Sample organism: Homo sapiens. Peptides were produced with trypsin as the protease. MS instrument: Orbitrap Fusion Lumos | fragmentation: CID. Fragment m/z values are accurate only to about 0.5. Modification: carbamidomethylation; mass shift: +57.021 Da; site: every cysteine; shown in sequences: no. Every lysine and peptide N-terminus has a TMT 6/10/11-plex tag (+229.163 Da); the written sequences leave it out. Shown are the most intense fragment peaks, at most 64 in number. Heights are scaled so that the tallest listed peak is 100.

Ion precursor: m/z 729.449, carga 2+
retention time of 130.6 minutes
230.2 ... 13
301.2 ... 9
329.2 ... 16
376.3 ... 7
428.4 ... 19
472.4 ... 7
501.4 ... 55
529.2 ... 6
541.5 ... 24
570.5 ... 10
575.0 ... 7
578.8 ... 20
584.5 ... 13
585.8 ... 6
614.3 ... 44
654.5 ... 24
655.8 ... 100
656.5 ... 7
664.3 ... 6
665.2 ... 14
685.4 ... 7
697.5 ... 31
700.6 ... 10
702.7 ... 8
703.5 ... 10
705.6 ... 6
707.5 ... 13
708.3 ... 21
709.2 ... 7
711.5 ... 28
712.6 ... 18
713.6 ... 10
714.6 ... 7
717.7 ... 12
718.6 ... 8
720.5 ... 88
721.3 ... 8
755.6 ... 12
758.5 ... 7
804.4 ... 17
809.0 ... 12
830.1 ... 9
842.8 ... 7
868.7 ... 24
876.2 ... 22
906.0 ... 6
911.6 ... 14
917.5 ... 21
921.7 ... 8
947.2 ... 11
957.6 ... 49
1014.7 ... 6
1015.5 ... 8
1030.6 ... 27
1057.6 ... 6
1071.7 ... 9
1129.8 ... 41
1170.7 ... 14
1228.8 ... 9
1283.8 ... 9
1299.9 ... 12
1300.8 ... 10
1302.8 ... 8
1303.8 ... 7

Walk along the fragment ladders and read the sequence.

A precursor at m/z 729.449 with charge 2+ means a neutral mass of 1456.883 Da.

With water plus a proton (19.018) as the starting point, the y ladder from the C-terminus reads:
y ion 501.4: +482.4 = residues left unassigned
y ion 703.5: +202.1 = maybe A + M, or D + S, or T + T; order not shown
y ion 804.4: +100.9 = T
y ion 917.5: +113.1 = L/I
y ion 1030.6: +113.1 = L/I
y ion 1129.8: +99.2 = V
Remainder from the last y ion to MH+: 328.1 = V with the terminal +229.16

b series, N-terminal residue first, counted from a proton (1.007):
b1 329.2: +328.2 = V with the terminal +229.16
b2 428.4: +99.2 = V
b3 541.5: +113.1 = L/I
b4 654.5: +113.0 = L/I
b5 755.6: +101.1 = T
b7 957.6: +202.0 = maybe A + M, or D + S, or T + T; order not shown
b8 1071.7: +114.1 = N
b9 1170.7: +99.0 = V
b10 1283.8: +113.1 = L/I
Remainder from the last b ion to MH+ minus water: 156.1 = R

From these steps alone: VVLLT(202.0 Da)NVLR. L = Leu or Ile.

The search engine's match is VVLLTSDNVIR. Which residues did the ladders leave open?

SD weighs 202.059, for the gap of 202.0.
The whole peptide comes to 1456.882 Da, against 1456.883 measured.

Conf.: 0.99
Fragment ions: 720.5 is parent-H2O++, 501.4 is y4, 957.6 is b7, 1129.8 is y10, 1030.6 is y9, 541.5 is b3, 654.5 is b4, 917.5 is y8, 428.4 is b2, 804.4 is y7, 329.2 is b1, 1170.7 is b9, 755.6 is b5, 703.5 is y6, 1283.8 is b10, 301.2 is a1, 1071.7 is b8, 685.4 is y6-H2O